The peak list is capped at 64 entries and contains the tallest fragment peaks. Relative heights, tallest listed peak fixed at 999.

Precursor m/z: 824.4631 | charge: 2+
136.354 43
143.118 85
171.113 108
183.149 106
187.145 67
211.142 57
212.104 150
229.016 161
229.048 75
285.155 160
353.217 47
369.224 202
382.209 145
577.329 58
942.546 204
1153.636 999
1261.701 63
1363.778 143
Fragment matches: {"y3+ +PPR": 369.224, "y8+": 942.546, "y10+ +PN": 1153.636, "y10++": 577.329, "y12+ +PL": 1363.778, "b2+ +GL": 171.113, "b3+ +N": 285.155, "b4+ +P": 382.209, "b12-H2O+": 1261.701, "a2+": 143.118, "internal-NP": 212.104}
Assignment: GLNPLPNPSYLLPPR (0.90)
Mods: none
Elemental formula: C77H122N20O20
Calculated monoisotopic mass: 1646.9144 Da
Precursor error: -1.7 ppm
Share of listed intensity explained: 81%
Cleavages seen: 6 of 14
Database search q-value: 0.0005
Specificity: one end was not made by the enzyme

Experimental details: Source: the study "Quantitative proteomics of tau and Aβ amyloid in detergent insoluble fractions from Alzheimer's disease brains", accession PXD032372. Sample: Homo sapiens. Sarkosyl-insoluble pellets from frontal cortex of Alzheimer's disease brains were analysed by quantitative proteomics to measure amyloid-beta and tau peptides and their modifications. All runs are from AD brains; there is no control group. Sample details: material: frontal cortex; clinical group: Alzheimer's disease. Digestion enzyme: trypsin. Instrument: Orbitrap Eclipse (fragmentation by HCD).